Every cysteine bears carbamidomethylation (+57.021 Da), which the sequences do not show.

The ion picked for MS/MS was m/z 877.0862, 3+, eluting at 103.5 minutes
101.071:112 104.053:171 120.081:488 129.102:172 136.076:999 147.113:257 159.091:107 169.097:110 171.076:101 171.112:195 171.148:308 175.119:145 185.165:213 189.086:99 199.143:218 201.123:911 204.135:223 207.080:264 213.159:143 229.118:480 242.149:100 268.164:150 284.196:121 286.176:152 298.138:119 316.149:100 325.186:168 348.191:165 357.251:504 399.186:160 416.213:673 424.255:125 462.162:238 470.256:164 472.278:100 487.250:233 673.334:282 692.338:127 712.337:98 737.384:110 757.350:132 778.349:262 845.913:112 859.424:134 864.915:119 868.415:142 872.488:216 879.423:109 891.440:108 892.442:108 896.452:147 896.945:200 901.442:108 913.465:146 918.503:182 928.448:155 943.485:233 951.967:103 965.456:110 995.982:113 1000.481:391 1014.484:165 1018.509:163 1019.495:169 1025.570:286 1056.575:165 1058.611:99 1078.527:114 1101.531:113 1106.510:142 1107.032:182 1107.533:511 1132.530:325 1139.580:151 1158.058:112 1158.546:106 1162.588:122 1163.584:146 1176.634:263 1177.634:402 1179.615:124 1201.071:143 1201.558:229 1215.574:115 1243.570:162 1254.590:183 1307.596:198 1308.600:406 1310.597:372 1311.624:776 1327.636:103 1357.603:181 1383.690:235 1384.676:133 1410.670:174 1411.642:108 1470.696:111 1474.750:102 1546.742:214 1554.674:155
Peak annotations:
* 101.07 = imm. Q
* 129.10 = y1-H2O
* 147.11 = y1
* 159.09 = imm. W
* 201.12 = a2
* 204.14 = y2
* 229.12 = b2
* 298.14 = b3-H2O
* 316.15 = b3
* 399.19 = b4-H2O
* 416.21 = y4
* 487.25 = y5
* 673.33 = y6
* 864.92 = y17^2+
* 891.44 = y18-H2O^2+
* 1000.48 = y11
* 1014.48 = y20^2+
* 1078.53 = y21^2+
* 1101.53 = y12
* 1107.03 = y22^2+
* 1107.53 = b22^2+
* 1201.07 = y24^2+
* 1215.57 = y13
Leading candidate: DLSTGQDLADRIENTGGGGVWAPDGK (0.99)
Formula: C110H173N33O42; Calculated mass: 2628.2416 Da; Mass error: -1.8 ppm; Matched intensity: 28%; Backbone bonds with an ion: 14 of 25; Observed mass: 2628.237 Da

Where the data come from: Protease for the digest: trypsin. How were the spectra acquired? On Orbitrap Exploris 480, using HCD.